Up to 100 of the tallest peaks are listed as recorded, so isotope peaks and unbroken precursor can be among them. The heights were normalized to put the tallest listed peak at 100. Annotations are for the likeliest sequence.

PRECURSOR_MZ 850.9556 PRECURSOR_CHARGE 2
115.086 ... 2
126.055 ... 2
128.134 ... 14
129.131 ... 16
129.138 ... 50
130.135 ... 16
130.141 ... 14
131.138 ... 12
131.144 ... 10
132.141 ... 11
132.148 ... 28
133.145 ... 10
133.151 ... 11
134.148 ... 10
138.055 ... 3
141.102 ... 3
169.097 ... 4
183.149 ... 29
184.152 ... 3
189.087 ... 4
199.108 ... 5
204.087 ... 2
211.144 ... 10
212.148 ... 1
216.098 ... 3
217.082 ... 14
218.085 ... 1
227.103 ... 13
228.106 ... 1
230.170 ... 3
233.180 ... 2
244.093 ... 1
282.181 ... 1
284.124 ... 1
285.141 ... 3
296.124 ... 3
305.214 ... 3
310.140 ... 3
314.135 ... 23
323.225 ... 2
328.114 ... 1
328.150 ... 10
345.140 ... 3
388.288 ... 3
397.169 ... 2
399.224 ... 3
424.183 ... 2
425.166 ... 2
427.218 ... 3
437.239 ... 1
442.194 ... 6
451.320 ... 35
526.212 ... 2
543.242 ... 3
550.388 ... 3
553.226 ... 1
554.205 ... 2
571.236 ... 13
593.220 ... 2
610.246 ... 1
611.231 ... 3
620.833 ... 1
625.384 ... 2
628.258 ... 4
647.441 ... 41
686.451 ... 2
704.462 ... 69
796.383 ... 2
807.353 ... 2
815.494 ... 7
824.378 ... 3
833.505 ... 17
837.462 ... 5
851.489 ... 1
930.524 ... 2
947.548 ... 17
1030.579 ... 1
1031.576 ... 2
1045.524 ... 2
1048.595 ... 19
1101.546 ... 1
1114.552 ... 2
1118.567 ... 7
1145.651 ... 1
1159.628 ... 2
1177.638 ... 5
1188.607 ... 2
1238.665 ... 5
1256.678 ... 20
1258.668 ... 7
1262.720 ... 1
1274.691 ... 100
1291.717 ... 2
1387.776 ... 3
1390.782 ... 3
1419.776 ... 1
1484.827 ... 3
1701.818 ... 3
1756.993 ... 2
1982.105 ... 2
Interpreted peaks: y1 +K(+304.21) at 451.320; y2 +V at 550.388; y3 +P at 647.441; y4 +G at 704.462; y5 +E at 833.505; y6 +N at 947.548; y7 +T at 1048.595; y8 +E at 1177.638; y9 +P at 1274.691; y10 +I at 1387.776; y11 +P at 1484.827; b2 +SE at 217.082; b3 +P at 314.135; b4 +I at 427.218; y4-H2O at 686.451; y5-H2O at 815.494; y6-NH3 at 930.524; y7-H2O at 1030.579; y7-NH3 at 1031.576; y8-H2O at 1159.628; y9-H2O at 1256.678; b3-H2O at 296.124; a2 at 189.087; a4 at 399.224; int PI-CO at 183.149; int EP-CO at 199.108; int PI at 211.144; int TN at 216.098; int EP at 227.103; int NE at 244.093; int EGP at 284.124; int PET-H2O at 310.140; int PET at 328.150; int ETN at 345.140; int EPIP at 437.239; int PETN at 442.194; int PETNE at 571.236; int PETNEG at 628.258; whole tag at 305.214; reporter at 128.134; reporter at 129.131; reporter at 129.138; reporter at 130.135; reporter at 130.141; reporter at 131.138; reporter at 131.144; reporter at 132.141; reporter at 132.148; reporter at 133.145; reporter at 133.151; reporter at 134.148; int PI-CO iso1 at 184.152; int PI iso1 at 212.148; b2 iso1 at 218.085; int EP iso1 at 228.106
First choice: SEPIPETNEGPVK(+304.21)
Est. probability: 99%
PTMs: a TMTpro tag on K13 | Chemical formula: C68[13C]7H122N16[15N]2O26 | Calculated monoisotopic mass: 1699.8953 Da | Error: +0.8 ppm | Backbone bonds with an ion: 11 of 12 | Species: Rattus norvegicus

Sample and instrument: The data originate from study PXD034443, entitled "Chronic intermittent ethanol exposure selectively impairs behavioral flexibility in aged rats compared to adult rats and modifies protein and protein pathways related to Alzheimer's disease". Sample origin: Rattus norvegicus. The sample: material: hippocampus; time: aged (70 weeks old at start); tmt mix: ethanol gavage and water gavage rats; fraction: 2. The protease here was trypsin. Instrument | Q Exactive HF.